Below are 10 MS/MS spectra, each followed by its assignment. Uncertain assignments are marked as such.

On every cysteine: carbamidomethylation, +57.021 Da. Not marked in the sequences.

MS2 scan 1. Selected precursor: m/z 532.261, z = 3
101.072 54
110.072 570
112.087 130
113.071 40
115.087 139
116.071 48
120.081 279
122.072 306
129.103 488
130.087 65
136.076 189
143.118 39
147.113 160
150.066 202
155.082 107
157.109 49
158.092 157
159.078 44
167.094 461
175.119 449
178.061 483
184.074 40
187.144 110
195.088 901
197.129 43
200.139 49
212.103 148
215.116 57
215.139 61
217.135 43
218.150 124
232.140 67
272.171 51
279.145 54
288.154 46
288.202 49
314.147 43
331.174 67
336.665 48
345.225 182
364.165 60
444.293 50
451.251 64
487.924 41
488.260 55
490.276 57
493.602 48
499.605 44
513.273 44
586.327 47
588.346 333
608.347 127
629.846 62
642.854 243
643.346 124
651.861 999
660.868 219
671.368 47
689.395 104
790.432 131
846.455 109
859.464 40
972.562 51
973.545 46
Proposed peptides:
#1 GHSSRLS[Phospho]TTGSVLGR: 0.55
#2 GHSS[Phospho]RLSTTGSVLGR: 0.30
#3 GHSSRLST[Phospho]TGSVLGR: 0.05
Same sequence; the site is what is uncertain.
From protein: Oxysterol binding protein 1 (NCU00579, V5IQK7)
Annotation, taking the likeliest candidate: 651.861 -> y13-H3PO4++, 195.088 -> b2, 110.072 -> imm H, 167.094 -> a2, 175.119 -> y1, 588.346 -> y6, 345.225 -> y3, 158.092 -> y1-NH3, 112.087 -> imm R-NH3, 608.347 -> y12-H3PO4++, 689.395 -> y7, 232.140 -> y2, 331.174 -> int(SSR), 215.116 -> y2-NH3, 444.293 -> y4, 157.109 -> y1-H2O, 499.605 -> precursor-H3PO4+++, 159.078 -> int(TG), 859.464 -> y9-H3PO4

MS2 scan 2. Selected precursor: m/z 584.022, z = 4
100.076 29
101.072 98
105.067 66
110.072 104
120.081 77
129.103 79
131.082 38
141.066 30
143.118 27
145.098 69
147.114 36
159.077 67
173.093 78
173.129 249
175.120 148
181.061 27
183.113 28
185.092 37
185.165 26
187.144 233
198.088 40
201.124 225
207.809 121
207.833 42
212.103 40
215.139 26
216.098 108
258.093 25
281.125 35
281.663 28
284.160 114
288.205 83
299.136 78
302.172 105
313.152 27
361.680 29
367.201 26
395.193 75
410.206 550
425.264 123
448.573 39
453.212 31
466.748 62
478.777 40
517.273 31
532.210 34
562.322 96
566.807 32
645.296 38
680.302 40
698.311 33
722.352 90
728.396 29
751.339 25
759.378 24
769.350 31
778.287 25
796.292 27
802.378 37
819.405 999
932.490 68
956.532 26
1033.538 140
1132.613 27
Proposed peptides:
#1 ATT[Phospho]GTGTGSASQTVTIPCHHIR: 0.30
#2 ATTGTGT[Phospho]GSASQTVTIPCHHIR: 0.15
#3 ATTGT[Phospho]GTGSASQTVTIPCHHIR: 0.15
#4 ATTGTGTGS[Phospho]ASQTVTIPCHHIR: 0.15
Same sequence; the site is what is uncertain.
Annotation, taking the likeliest candidate: 819.405 -> y6, 410.206 -> y6++, 173.129 -> int(TV-CO), 187.144 -> int(TI-CO), 201.124 -> int(TV), 175.120 -> y1, 1033.538 -> y8, 425.264 -> y3, 284.160 -> int(TVT-H2O), 216.098 -> int(SQ), 302.172 -> int(TVT), 110.072 -> imm H, 101.072 -> imm Q, 562.322 -> y4, 722.352 -> y5, 288.205 -> y2, 173.093 -> b2, 145.098 -> a2, 932.490 -> y7, 159.077 -> int(GT), 466.748 -> y7++, 198.088 -> int(SQ-H2O), 645.296 -> int(PCHHI), 131.082 -> int(GT-CO), 802.378 -> y6-NH3, 532.210 -> int(PCHH), 566.807 -> y9++, 517.273 -> y8++, 141.066 -> int(GT-H2O), 361.680 -> y5++, 183.113 -> int(TV-H2O), 281.663 -> y4++, 1132.613 -> y9, 313.152 -> b4-H3PO4, 796.292 -> b9-H2O, 215.139 -> int(TI), 258.093 -> int(PC)

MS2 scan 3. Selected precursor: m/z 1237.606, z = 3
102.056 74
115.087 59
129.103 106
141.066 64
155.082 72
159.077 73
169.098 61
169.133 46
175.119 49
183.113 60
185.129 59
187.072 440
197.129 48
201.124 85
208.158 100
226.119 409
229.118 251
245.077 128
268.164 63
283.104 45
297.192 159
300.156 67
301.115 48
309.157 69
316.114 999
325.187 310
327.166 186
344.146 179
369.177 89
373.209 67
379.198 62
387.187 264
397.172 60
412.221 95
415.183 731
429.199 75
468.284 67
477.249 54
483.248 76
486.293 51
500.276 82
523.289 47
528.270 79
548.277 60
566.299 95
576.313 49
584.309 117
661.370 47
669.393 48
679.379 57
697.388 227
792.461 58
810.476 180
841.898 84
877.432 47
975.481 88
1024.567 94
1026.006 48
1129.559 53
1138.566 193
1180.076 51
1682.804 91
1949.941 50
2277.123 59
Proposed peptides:
#1 ADEVIPGAVSTALLPQTPVAPESESEPSRPAT[Phospho]ATNK: 0.30
#2 ADEVIPGAVSTALLPQTPVAPESESEPS[Phospho]RPATATNK: 0.25
#3 ADEVIPGAVSTALLPQTPVAPESESEPSRPATAT[Phospho]NK: 0.20
#4 ADEVIPGAVSTALLPQTPVAPESES[Phospho]EPSRPATATNK: 0.10
Same sequence; the site is what is uncertain.
From protein: ATP-dependent bile acid permease (NCU03591, Q7S770)
Annotation, taking the likeliest candidate: 316.114 -> b3, 415.183 -> b4, 187.072 -> b2, 226.119 -> int(PGA), 325.187 -> int(PGAV), 387.187 -> a4, 1138.566 -> y22-H3PO4++, 327.166 -> int(PQT), 344.146 -> int(DEV), 129.103 -> y1-H2O, 412.221 -> int(PGAVS), 1024.567 -> y10-H3PO4, 1682.804 -> y16-H3PO4, 975.481 -> y19-H3PO4++, 841.898 -> y16-H3PO4++, 528.270 -> b5, 102.056 -> imm E, 159.077 -> a2, 309.157 -> int(PQT-H2O), 373.209 -> int(STAL), 268.164 -> int(IPG), 397.172 -> b4-H2O, 1949.941 -> y19-H3PO4, 1026.006 -> y20-H3PO4++, 877.432 -> y17-H3PO4++, 523.289 -> int(PQTPV)

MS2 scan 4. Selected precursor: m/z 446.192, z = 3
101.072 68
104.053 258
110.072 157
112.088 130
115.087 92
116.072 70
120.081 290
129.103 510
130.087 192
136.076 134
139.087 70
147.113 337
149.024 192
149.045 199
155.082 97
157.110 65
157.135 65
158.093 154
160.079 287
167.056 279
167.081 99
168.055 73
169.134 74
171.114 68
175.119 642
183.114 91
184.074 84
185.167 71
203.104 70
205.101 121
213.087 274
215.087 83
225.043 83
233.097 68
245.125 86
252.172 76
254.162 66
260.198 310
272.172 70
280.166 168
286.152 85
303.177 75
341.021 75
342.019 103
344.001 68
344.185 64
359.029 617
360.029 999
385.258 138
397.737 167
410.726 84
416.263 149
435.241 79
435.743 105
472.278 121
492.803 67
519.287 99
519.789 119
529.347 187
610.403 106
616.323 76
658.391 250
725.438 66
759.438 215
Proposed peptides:
#1 TCS[Phospho]HDALPDLK: 0.55
#2 T[Phospho]CSHDALPDLK: 0.35
Same sequence; the site is what is uncertain.
From protein: Uncharacterized protein (NCU08541, Q7SBK9)
Annotation, taking the likeliest candidate: 129.103 -> y1-H2O, 147.113 -> y1, 260.198 -> y2, 130.087 -> y1-NH3, 110.072 -> imm H, 472.278 -> y4

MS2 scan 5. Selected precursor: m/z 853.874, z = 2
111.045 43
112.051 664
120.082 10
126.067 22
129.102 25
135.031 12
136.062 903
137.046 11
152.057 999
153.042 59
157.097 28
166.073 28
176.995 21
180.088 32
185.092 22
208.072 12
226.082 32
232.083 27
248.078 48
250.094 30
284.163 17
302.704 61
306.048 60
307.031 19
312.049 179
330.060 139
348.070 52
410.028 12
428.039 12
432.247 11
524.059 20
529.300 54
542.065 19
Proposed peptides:
#1 SPVSSSGGHNTS[Phospho]PPTSK: 0.55
#2 SPVSSSGGHNT[Phospho]SPPTSK: 0.15
#3 SPVS[Phospho]SSGGHNTSPPTSK: 0.05
#4 SPVSSS[Phospho]GGHNTSPPTSK: 0.05
Same sequence; the site is what is uncertain.
From protein: Uncharacterized protein (NCU04227, Q1K6U6)
Annotation, taking the likeliest candidate: 529.300 -> y5, 157.097 -> a2, 129.102 -> y1-H2O, 185.092 -> b2, 284.163 -> b3, 432.247 -> y4

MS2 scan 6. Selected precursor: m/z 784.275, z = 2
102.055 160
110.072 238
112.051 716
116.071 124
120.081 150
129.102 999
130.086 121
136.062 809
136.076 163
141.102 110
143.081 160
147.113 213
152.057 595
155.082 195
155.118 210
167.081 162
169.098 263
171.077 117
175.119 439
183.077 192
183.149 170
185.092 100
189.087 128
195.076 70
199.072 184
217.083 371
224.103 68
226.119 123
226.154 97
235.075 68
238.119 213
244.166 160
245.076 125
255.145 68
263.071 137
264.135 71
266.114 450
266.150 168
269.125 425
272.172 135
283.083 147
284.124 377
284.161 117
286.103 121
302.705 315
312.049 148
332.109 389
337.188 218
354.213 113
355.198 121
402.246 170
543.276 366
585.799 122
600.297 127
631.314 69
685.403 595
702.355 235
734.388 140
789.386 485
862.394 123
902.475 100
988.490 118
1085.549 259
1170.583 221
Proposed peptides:
#1 KVADDAFDM[Oxidation]EDS[Phospho]E: 0.90
Explained intensity: 9% | Backbone bonds with an ion: 2 of 12 | From protein: DNA topoisomerase 2 (NCU06338, V5IMJ3)
Annotation: 332.109 -> y3-H3PO4, 217.083 -> y2-H3PO4, 102.055 -> imm E, 120.081 -> imm F, 600.297 -> b6, 862.394 -> b8

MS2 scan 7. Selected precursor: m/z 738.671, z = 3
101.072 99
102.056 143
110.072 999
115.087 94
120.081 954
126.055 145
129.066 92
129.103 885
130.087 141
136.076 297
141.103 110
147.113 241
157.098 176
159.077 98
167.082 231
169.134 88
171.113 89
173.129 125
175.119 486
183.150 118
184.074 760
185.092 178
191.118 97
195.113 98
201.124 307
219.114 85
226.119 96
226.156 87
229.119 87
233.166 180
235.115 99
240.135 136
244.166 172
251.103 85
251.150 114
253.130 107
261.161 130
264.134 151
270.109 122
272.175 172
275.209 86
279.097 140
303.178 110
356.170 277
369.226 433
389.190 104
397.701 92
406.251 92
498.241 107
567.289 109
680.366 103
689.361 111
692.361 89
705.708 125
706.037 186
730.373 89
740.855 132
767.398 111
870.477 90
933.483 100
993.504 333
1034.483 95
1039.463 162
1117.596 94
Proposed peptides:
#1 FAHLSSTHNQPESIES[Phospho]PPR: 0.95
Explained intensity: 37% | Backbone bonds with an ion: 6 of 18 | From protein: DEAD/DEAH box helicase (NCU04472, V5INJ9)
Annotation: 110.072 -> imm H, 120.081 -> imm F, 175.119 -> y1, 369.226 -> y3, 993.504 -> y9-H3PO4, 356.170 -> b3, 272.175 -> y2, 102.056 -> imm E, 767.398 -> y7-H3PO4, 567.289 -> y5-H3PO4, 498.241 -> b9++, 680.366 -> y6-H3PO4, 101.072 -> imm Q, 191.118 -> a2, 219.114 -> b2

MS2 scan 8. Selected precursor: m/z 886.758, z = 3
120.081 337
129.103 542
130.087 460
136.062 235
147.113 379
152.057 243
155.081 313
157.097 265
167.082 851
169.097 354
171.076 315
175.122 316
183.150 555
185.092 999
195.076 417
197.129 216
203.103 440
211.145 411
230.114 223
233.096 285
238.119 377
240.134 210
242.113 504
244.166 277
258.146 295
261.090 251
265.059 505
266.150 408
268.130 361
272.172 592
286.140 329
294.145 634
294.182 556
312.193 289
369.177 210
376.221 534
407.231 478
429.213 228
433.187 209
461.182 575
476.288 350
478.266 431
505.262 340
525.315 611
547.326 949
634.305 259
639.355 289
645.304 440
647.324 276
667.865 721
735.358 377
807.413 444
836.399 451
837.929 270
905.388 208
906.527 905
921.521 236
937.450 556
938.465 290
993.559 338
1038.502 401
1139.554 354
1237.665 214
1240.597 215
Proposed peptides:
#1 MEPS[Phospho]PVLAPITTTTTTTTTEETQK: 0.90
Explained intensity: 32% | Backbone bonds with an ion: 12 of 23 | From protein: LAlv9 family protein (NCU07023, V5IMN4)
Annotation: 461.182 -> int(PS[Phospho]PV), 937.450 -> y8, 294.182 -> int(PIT-H2O), 129.103 -> y1-H2O, 376.221 -> y3, 130.087 -> y1-NH3, 836.399 -> y7, 807.413 -> b8-H3PO4, 645.304 -> int(PS[Phospho]PVLA), 1038.502 -> y9, 147.113 -> y1, 735.358 -> y6, 1139.554 -> y10, 505.262 -> y4, 258.146 -> y2-NH3, 312.193 -> int(PIT), 233.096 -> a2, 634.305 -> y5, 261.090 -> b2, 1240.597 -> y11, 905.388 -> b8

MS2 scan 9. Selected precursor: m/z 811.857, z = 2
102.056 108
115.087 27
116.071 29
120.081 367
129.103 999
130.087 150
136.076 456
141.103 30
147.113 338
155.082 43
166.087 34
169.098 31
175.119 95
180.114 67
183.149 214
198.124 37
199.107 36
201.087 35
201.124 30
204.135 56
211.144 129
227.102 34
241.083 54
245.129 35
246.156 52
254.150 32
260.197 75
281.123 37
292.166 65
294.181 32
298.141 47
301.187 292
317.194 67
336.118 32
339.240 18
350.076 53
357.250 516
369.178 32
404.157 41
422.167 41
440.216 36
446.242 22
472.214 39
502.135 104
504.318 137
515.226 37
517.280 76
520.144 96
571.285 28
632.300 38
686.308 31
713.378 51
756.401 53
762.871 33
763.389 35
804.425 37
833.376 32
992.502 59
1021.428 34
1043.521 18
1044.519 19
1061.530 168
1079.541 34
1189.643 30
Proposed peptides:
#1 DGYKS[Phospho]STGNEFPIK: 0.95
Explained intensity: 58% | Backbone bonds with an ion: 7 of 13 | From protein: Uncharacterized protein (NCU07287, Q7S980)
Annotation: 129.103 -> y1-H2O, 357.250 -> y3, 136.076 -> imm Y, 120.081 -> imm F, 147.113 -> y1, 1061.530 -> y10-H3PO4, 130.087 -> y1-NH3, 504.318 -> y4, 102.056 -> imm E, 260.197 -> y2, 992.502 -> y9, 804.425 -> y7, 1021.428 -> b10-H3PO4, 762.871 -> precursor-H3PO4++, 336.118 -> b3, 339.240 -> y3-H2O

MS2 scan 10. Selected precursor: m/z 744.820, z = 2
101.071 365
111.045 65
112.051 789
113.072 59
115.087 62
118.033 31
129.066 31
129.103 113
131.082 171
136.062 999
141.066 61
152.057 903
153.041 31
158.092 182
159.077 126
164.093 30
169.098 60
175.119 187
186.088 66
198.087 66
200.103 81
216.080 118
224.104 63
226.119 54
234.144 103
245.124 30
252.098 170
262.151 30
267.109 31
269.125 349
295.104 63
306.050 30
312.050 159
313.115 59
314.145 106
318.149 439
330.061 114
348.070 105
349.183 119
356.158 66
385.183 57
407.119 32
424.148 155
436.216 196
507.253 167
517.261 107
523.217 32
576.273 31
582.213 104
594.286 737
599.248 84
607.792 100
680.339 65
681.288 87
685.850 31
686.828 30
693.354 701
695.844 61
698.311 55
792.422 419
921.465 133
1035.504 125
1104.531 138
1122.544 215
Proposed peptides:
#1 SAQS[Phospho]NEVVSASSSR: 0.60
#2 S[Phospho]AQSNEVVSASSSR: 0.35
Same sequence; the site is what is uncertain.
From protein: Chromodomain helicase (crf6-1, V5IRK0)
Annotation, taking the likeliest candidate: 594.286 -> y6, 693.354 -> y7, 792.422 -> y8, 101.071 -> imm Q, 269.125 -> b3-H2O, 436.216 -> y4, 175.119 -> y1, 158.092 -> y1-NH3, 131.082 -> a2, 507.253 -> y5, 1104.531 -> y11-H3PO4, 921.465 -> y9, 159.077 -> b2, 1035.504 -> y10, 349.183 -> y3, 599.248 -> b6-H3PO4, 356.158 -> b4-H3PO4, 141.066 -> b2-H2O, 698.311 -> b7-H3PO4, 576.273 -> y6-H2O, 262.151 -> y2, 245.124 -> y2-NH3

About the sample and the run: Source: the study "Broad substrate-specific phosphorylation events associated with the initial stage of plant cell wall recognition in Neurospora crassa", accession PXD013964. The sample analysed here came from Neurospora crassa. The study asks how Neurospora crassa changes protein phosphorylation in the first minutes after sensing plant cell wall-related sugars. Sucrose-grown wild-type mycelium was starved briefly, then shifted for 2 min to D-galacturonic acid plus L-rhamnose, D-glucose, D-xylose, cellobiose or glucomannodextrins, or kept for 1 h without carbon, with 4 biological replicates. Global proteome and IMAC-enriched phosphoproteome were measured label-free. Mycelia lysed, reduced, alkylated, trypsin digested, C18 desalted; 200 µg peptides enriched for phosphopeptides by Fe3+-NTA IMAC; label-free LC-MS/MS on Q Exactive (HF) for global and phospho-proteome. Peptides were produced with trypsin as the protease.